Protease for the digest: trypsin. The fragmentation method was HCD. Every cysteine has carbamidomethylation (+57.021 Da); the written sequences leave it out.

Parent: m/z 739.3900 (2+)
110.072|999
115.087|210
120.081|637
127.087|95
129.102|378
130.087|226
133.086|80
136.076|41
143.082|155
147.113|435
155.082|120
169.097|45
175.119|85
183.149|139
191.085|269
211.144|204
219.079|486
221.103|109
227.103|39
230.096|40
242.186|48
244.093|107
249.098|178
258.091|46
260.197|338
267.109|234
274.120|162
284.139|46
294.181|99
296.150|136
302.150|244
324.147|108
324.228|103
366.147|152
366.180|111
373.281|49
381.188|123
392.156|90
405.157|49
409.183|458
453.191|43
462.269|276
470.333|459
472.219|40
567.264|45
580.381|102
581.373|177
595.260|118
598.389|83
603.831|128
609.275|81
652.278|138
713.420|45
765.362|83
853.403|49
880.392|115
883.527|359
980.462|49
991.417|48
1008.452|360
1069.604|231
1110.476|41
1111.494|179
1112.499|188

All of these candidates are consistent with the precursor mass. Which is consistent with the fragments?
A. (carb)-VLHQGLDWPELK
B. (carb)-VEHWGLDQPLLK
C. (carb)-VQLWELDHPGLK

B; (carb)-VEHWGLDQPLLK.

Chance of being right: 0.90
Fragment matches: {"147.113": "y1", "260.197": "y2", "373.281": "y3", "470.333": "y4", "598.389": "y5", "713.420": "y6", "883.527": "y8", "1069.604": "y9", "603.831": "y10++", "143.082": "b1", "409.183": "b3", "595.260": "b4", "652.278": "b5", "765.362": "b6", "880.392": "b7", "1008.452": "b8", "129.102": "y1-H2O", "130.087": "y1-NH3", "242.186": "y2-H2O", "581.373": "y5-NH3", "991.417": "b8-NH3", "115.087": "a1", "381.188": "a3", "567.264": "a4", "980.462": "a8", "183.149": "internal PL-CO", "211.144": "internal PL", "244.093": "internal DQ", "249.098": "internal EH-H2O", "267.109": "internal EH", "296.150": "internal HW-CO", "324.147": "internal HW", "324.228": "internal PLL", "453.191": "internal EHW", "472.219": "internal WGLD", "110.072": "immonium H"}